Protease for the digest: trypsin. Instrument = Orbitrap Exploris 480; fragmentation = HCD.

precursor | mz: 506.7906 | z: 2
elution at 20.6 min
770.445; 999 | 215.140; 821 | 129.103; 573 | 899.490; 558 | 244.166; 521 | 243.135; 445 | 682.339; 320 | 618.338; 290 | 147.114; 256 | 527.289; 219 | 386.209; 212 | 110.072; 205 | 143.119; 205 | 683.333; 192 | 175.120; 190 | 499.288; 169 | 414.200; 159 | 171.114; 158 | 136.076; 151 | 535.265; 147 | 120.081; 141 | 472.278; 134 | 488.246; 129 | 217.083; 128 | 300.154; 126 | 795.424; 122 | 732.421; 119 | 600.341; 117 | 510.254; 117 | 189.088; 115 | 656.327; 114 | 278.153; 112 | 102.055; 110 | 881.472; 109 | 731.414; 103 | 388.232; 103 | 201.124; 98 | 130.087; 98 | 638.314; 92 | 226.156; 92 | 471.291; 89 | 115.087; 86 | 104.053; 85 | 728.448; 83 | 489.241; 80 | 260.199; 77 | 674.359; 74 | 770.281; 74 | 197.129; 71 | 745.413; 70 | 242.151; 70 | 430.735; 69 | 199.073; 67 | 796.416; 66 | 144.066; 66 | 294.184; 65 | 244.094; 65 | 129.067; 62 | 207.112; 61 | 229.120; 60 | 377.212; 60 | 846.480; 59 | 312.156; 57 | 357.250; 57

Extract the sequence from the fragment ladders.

The precursor appears at m/z 506.7906 with charge 2+; its neutral mass is 1011.567 Da.

We read the y series from the C-terminus, starting from water plus a proton (19.018):
y1 147.114: +128.096 = K
y2 244.166: +97.052 = P
y3 357.250: +113.084 = L/I
y4 471.291: +114.041 = N
y5 600.341: +129.050 = E
y7 770.445: +170.104 = maybe A + V, or G + L/I; order not shown
y8 899.490: +129.045 = E
Interval from the last y ion to the full peptide (MH+): 113.08 = L/I

The b ions, taken from the N-terminus, build up from a proton (1.007):
b2 243.135: +242.128 = maybe E + L/I, or K + N; order not shown
b3 300.154: +57.019 = G
b? 656.327: +356.173 = an open gap
Gap from the last b ion to MH+ - H2O: 338.24 = an open gap

From b 300.154, y 600.341 and the neutral mass: 113.09 = L/I

Match: IEGLENIPK, calculated mass 1011.560 Da. The masses do not tell L from I, so that choice is not read from the ladders.

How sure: confident, 99%
Ion assignments:
y1: 147.114
y2: 244.166
y3: 357.250
y4: 471.291
y5: 600.341
y7: 770.445
y8: 899.490
b2: 243.135
b3: 300.154
b6: 656.327
y1-18: 129.103
y1-17: 130.087
y2-18: 226.156
y7-17^2: 377.212
y8-18: 881.472
b6-18: 638.314
a2: 215.140
int. GL-28: 143.119
int. GL: 171.114
int. EN: 244.094
int. GLEN: 414.200
imm. E: 102.055
Probably mixed in: DTIFM[Oxidation]NVR, 2+, precursor 506.25. Ions: y1 175.120, b2 217.083, y3 388.232, y4 535.265, y5 682.339, y6 795.424